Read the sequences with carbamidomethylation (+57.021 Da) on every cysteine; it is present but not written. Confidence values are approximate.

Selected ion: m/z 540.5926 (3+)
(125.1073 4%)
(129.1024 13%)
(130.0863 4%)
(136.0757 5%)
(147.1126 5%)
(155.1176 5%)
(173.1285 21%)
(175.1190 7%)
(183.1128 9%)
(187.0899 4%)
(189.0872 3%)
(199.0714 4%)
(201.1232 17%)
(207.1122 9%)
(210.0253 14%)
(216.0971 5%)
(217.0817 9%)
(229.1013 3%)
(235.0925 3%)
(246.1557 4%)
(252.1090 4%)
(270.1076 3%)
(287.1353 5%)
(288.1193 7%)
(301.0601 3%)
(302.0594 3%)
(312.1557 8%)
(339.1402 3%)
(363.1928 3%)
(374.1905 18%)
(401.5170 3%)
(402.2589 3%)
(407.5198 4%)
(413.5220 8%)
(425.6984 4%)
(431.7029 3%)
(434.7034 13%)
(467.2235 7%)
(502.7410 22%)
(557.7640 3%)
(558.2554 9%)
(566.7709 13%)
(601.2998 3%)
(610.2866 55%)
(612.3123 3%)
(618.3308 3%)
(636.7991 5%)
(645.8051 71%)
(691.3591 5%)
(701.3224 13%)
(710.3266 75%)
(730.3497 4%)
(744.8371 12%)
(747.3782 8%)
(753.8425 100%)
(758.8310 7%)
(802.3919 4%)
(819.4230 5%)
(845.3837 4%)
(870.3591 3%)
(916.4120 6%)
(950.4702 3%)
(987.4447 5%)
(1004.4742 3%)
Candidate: LSEASQAADESERAR (prob. 99%)
Modified residues: none
Molecular formula: C63H106N22O28
Calculated mass: 1618.7547 Da
Intensity explained: 78%
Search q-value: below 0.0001
Fragment annotation:
173.1285  a2
175.1190  y1
183.1128  b2-H2O
189.0872  internal-SE-CO
199.0714  internal-SE-H2O
201.1232  b2
216.0971  internal-SQ
217.0817  internal-SE
246.1557  y2
270.1076  internal-SEA-H2O
287.1353  internal-ASQ
288.1193  internal-SEA
312.1557  b3-H2O
374.1905  y6²⁺
402.2589  y3
431.7029  y7²⁺
467.2235  y8²⁺
502.7410  y9²⁺
557.7640  y10-H2O²⁺
558.2554  y10-NH3²⁺
566.7709  y10²⁺
601.2998  y5-NH3
610.2866  y11²⁺
618.3308  y5
636.7991  y12-H2O²⁺
645.8051  y12²⁺
701.3224  y13-H2O²⁺
710.3266  y13²⁺
730.3497  y6-NH3
744.8371  y14-H2O²⁺
747.3782  y6
753.8425  y14²⁺
916.4120  y8-NH3
987.4447  y9-NH3
1004.4742  y9

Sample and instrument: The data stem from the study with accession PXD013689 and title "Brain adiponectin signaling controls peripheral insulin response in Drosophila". Organism: Drosophila melanogaster. The sample: material: whole larvae lysate; extract: anti-Myc immunoprecipitation. Enzyme used for proteolysis: trypsin. Data were collected on Q Exactive.